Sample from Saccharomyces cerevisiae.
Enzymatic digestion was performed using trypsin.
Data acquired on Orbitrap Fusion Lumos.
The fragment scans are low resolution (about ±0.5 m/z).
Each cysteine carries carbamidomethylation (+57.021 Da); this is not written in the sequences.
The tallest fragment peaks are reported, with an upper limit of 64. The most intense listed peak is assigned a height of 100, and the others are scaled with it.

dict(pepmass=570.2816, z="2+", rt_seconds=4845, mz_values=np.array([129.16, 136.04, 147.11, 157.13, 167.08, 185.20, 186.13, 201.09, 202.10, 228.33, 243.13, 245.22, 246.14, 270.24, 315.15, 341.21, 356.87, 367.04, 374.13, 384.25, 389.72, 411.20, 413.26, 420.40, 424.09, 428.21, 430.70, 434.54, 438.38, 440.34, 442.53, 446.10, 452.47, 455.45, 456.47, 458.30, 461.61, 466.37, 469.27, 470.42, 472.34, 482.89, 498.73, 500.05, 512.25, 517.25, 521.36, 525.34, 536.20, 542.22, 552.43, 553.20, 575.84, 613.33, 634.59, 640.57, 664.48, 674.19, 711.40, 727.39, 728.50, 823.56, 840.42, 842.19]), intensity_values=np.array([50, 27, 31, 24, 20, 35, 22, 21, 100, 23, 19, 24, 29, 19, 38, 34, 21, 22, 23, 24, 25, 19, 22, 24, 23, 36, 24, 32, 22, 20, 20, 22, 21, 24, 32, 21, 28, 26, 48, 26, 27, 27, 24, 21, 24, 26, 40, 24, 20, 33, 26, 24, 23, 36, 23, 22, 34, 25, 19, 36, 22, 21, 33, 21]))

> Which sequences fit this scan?
SNLNANLS[Phospho]VK (99%)

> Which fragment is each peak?
y1-H2O: 129.16
y1: 147.11
b2: 202.10
y2: 246.14
b3: 315.15
b4-H2O: 411.20
y3 or y7^2+: 413.26
y4-H3PO4: 428.21
precursor-H3PO4^2+: 521.36
y6-H3PO4: 613.33
y6: 711.40
b7 or y7-H3PO4: 727.39
y8-H3PO4: 840.42

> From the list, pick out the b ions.
b2 and b3.

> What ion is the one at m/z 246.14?
The ion at m/z 246.14 is y2, corresponding to the last 2 residues (VK), charge 1+.